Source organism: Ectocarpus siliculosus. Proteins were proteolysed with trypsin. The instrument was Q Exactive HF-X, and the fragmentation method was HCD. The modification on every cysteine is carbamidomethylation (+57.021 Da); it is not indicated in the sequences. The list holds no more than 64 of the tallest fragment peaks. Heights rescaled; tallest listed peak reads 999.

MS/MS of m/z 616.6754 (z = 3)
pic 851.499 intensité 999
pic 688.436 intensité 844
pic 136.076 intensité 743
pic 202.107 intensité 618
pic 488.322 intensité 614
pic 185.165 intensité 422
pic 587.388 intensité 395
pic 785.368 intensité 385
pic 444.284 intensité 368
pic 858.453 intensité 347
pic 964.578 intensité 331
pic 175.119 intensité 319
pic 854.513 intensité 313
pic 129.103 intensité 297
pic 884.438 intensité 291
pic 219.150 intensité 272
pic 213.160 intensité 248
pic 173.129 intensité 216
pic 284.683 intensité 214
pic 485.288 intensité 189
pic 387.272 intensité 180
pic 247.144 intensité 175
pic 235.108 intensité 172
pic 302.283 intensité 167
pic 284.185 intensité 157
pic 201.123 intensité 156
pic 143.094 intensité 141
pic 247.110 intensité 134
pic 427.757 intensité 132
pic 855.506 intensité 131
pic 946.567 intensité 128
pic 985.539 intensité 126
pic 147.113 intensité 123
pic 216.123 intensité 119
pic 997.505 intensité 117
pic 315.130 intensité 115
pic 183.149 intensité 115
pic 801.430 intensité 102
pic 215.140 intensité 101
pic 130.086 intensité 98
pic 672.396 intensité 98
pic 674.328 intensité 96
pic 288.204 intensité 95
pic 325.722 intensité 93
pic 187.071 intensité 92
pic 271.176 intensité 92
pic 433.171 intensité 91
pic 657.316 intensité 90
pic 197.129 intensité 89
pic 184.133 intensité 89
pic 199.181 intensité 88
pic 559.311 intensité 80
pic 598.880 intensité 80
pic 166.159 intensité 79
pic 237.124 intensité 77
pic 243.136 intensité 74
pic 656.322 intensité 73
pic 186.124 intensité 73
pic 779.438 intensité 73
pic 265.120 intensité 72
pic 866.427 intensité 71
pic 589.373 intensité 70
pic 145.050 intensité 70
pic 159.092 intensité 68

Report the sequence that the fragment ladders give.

With m/z 616.6754 and charge 3+, the precursor has a neutral mass of 1847.004 Da.

The y ladder begins at 19.018 (water plus a proton) and is read from the C-terminus:
y1 175.119: +156.101 = R
y2 288.204: +113.085 = L/I
y3 387.272: +99.068 = V
y4 488.322: +101.050 = T
y5 587.388: +99.066 = V
y6 688.436: +101.048 = T
y7 851.499: +163.063 = Y
y8 964.578: +113.079 = L/I
Delta (MH+ - last y): 883.43 = residues left unassigned

b ladder, read from the N-terminal end, beginning with a proton (1.007):
b2 213.160: +212.153 = a gap, perhaps L/I + V
b? 657.316: +444.156 = residues left unassigned
b? 785.368: +128.052 = Q
b? 884.438: +99.070 = V

From these steps alone: [212.153 Da][444.156 Da]QVLYTVTVLR. Any L could be I.

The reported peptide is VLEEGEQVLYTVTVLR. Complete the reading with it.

Gap 212.153 -> VL (212.152)
Gap 444.156 -> EEGE (444.149)
Whole peptide: calculated 1847.004 Da, measured 1847.004.

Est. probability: 0.99
Peak annotations: y1 (175.119) | y2 (288.204) | y3 (387.272) | y4 (488.322) | y5 (587.388) | y6 (688.436) | y7 (851.499) | y8 (964.578) | b2 (213.160) | b6 (657.316) | b7 (785.368) | b8 (884.438) | y2-NH3 (271.176) | y8-H2O (946.567) | b8-H2O (866.427) | a2 (185.165) | int TV-CO (173.129) | int EG (187.071) | int TV (201.123) | int LE-CO (215.140) | int YT-CO (237.124) | int LE (243.136) | int YT-H2O (247.110) | int YT (265.120) | int GEQ (315.130) | imm. Y (136.076)